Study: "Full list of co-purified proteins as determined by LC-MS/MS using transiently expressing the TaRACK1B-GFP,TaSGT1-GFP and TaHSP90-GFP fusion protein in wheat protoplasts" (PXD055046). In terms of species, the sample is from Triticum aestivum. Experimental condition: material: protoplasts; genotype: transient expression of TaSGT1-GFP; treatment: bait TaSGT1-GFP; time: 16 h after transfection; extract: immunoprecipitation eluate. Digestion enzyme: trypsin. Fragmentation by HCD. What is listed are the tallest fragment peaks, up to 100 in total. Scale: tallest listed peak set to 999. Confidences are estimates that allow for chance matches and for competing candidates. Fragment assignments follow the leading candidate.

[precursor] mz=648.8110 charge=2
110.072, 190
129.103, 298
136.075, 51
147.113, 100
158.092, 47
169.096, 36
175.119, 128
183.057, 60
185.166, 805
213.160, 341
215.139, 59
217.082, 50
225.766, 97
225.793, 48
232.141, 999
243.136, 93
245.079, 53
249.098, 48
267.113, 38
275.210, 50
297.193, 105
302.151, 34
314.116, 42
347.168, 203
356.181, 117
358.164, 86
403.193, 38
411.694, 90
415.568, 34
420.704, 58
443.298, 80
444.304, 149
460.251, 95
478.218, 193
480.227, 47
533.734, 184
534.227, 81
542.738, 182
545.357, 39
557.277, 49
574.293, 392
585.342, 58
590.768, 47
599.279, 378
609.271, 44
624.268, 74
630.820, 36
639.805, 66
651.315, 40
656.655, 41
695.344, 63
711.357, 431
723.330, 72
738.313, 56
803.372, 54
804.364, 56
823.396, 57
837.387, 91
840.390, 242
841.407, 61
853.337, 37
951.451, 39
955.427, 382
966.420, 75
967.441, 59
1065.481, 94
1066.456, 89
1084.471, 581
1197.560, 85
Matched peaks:
y1: 175.119
y2: 232.141
y3: 347.168
y4: 460.251
y5: 574.293
y6: 711.357
y6 2+: 356.181
y7: 840.390
y7 2+: 420.704
y8: 955.427
y8 2+: 478.218
y9: 1084.471
y9 2+: 542.738
y10: 1197.560
y10 2+: 599.279
b2: 213.160
b6: 723.330
b7: 837.387
b9: 1065.481
y1-NH3: 158.092
y5-NH3: 557.277
y7-H2O 2+: 411.694
y9-H2O: 1066.456
y9-H2O 2+: 533.734
y9-NH3 2+: 534.227
y10-NH3 2+: 590.768
a2: 185.166
p-H2O 2+: 639.805
int. LE-CO: 215.139
int. ED-CO: 217.082
int. LE: 243.136
int. ED: 245.079
int. LED: 358.164
H immonium: 110.072
Peptide call: VLEDEHNIDGR (confident)
Modifications: none
Precursor mass error: -2.4 ppm
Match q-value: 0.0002
Neutral mass: 1295.607 Da
Order taken from the database: none